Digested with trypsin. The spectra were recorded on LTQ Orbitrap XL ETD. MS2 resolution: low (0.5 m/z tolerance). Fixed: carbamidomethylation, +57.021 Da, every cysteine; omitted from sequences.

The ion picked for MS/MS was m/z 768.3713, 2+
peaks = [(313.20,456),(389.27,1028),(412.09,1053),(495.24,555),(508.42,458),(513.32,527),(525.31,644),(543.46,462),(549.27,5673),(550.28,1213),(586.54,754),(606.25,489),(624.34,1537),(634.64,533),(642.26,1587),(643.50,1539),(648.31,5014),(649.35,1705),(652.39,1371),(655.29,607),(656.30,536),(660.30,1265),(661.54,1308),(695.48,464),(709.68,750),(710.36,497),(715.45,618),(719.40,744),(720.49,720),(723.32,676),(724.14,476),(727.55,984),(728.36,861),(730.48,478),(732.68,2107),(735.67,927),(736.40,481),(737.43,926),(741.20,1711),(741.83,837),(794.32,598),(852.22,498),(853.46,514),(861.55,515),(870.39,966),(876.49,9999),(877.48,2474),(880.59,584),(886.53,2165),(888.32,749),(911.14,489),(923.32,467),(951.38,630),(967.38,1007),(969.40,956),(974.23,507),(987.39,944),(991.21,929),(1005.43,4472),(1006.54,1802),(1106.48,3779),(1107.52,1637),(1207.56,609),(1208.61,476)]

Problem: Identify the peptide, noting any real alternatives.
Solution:
  VDGGTTELDVCTLR 99%

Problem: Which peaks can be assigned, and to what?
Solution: 389.27 -> y3; 412.09 -> b5-H2O; 513.32 -> b6-H2O; 549.27 -> y4; 550.28 -> y4 isotope; 642.26 -> b7-H2O; 648.31 -> y5; 649.35 -> y5 isotope; 652.39 -> y12-H2O^2+; 660.30 -> b7; 661.54 -> y12^2+; 870.39 -> b9-H2O; 876.49 -> y7; 877.48 -> y7 isotope; 888.32 -> b9; 969.40 -> b10-H2O; 987.39 -> b10; 1005.43 -> y8; 1006.54 -> y8 isotope; 1106.48 -> y9; 1107.52 -> y9 isotope; 1207.56 -> y10; 1208.61 -> y10 isotope

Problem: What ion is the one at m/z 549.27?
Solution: Ion y4 is the peak at m/z 549.27: the last 4 residues (CTLR), charge 1+.

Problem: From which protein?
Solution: Succinate dehydrogenase flavoprotein subunit (TCDM_04262, V5BR79), residues 121 to 134.

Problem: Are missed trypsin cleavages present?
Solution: Count: 0.

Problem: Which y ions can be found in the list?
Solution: y3, y4, y5, y7, y8, y9, y10 and y12.